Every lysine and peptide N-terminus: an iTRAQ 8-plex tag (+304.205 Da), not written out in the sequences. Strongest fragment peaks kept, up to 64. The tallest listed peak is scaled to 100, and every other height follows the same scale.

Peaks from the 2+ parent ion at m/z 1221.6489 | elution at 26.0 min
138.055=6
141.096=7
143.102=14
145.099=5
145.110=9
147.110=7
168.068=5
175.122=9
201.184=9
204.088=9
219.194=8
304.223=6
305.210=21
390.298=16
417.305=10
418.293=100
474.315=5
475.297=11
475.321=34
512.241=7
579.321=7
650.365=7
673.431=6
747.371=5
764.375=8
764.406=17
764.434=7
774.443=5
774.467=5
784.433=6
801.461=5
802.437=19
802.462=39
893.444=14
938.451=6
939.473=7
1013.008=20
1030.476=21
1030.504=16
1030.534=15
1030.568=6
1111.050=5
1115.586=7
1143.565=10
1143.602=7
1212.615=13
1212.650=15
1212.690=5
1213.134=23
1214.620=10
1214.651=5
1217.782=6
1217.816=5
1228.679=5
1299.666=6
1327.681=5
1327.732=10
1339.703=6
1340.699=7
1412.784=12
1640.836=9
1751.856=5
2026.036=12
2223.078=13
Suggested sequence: IGPTEPSELAIHENAYGLAR
P(correct): 0.99
Molecular formula: C101[13C]7H172N29[15N]O34 | Error: -1.0 ppm | Order taken from the database: P3-T4, P6-E8, Y16-A19
Interpreted peaks:
y1+ 175.122
a1+ 390.298
b1+ 418.293
b2+ 475.321
y5+ 579.321
y6+ 650.365
b4+ 673.431
y7-NH3+ 747.371
y7+ 764.406
a5+ 774.467
b5+ 802.462
y8+ 893.444
y19++ 1013.008
y9+ 1030.504
b8+ 1115.586
y10+ 1143.602
parent-H2O++ 1212.650
parent-NH3++ 1213.134
y11+ 1214.620
b9+ 1228.679
y12+ 1327.732
b11+ 1412.784
y15+ 1640.836
y16-H2O+ 1751.856

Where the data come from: The material is from Arachis hypogaea. The sample: run type: fraction series; material: shell; extract: high-pH reversed-phase peptide fraction; itraq channels: mixed treatment conditions. Proteins were cut into peptides with trypsin. Mass spectrometer: TripleTOF 5600.